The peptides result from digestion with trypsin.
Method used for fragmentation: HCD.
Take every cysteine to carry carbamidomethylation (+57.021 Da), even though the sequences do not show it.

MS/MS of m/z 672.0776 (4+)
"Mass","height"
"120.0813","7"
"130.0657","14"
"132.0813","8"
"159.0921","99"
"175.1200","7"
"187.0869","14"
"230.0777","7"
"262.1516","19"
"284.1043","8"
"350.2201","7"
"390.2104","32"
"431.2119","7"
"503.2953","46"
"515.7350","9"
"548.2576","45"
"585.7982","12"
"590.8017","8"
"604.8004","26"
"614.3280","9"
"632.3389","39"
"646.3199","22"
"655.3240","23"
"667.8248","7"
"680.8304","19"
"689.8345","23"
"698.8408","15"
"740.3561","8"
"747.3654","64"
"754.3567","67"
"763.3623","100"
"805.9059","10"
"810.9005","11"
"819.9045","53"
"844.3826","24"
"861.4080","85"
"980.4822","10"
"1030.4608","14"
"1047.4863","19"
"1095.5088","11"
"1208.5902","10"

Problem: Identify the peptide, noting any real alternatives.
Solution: LEEDRHSIDITSELWNDELQSR
Certainty: confident

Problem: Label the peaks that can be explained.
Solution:
W immonium	159.0921
y1	175.1200
ND internal	230.0777
y2	262.1516
y3	390.2104
y7 2+	431.2119
y4	503.2953
y8-NH3 2+	515.7350
b9 2+	548.2576
b10 2+	604.8004
y5-H2O	614.3280
y5	632.3389
b11-H2O 2+	646.3199
b11 2+	655.3240
prec-NH3 4+	667.8248
b12-H2O 2+	689.8345
b12 2+	698.8408
y6	747.3654
b13-H2O 2+	754.3567
b13 2+	763.3623
b14-H2O 2+	810.9005
b14 2+	819.9045
y7-NH3	844.3826
y7	861.4080
b8	980.4822
y8-NH3	1030.4608
y8	1047.4863
b9	1095.5088
b10	1208.5902

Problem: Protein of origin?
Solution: Breast cancer metastasis-suppressor 1-like protein (BRMS1L, Q5PSV4), residues 168 to 189.

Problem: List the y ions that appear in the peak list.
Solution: y1, y2, y3, y4, y5, y6, y7 and y8.

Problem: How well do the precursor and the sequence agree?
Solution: The calculated m/z comes out at 672.0742, for an error of +5.0 ppm.